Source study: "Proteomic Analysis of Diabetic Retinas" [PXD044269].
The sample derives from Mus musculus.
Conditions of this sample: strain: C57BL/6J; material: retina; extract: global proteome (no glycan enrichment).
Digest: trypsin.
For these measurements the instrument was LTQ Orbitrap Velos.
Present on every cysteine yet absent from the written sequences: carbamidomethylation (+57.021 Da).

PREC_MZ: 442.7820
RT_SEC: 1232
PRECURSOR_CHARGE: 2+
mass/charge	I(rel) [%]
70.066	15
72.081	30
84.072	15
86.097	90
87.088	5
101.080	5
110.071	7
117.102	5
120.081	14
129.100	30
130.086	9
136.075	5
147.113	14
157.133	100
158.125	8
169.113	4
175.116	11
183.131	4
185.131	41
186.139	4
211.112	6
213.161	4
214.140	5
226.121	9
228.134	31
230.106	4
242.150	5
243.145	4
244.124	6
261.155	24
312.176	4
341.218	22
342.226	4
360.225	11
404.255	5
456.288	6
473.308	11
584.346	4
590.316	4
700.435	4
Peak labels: immonium V at 72.081; immonium L/I at 86.097; y1-H2O at 129.100; y1-NH3 at 130.086; y1 at 147.113; a2 at 157.133; b2 at 185.131; IV internal at 213.161; VQ internal at 228.134; QL internal at 242.150; y2-H2O at 243.145; y2 at 261.155; IVQ internal at 341.218; y3 at 360.225; y4-NH3 at 456.288; y4 at 473.308; y5-NH3 at 584.346; y6 at 700.435
Plausible peptides:
* AIVQLVNK (confident, 99%)
Mods: none
Calculated mass: 883.5491 Da
Error: +0.4 ppm
From protein: Platelet-activating factor acetylhydrolase IB subunit alpha1 (Pafah1b3, Q61205)
Residues: 120-127
Species: Mus musculus
Precursor neutral mass: 883.549 Da
Order not fixed by the main ion series: A1-I2, V3-Q4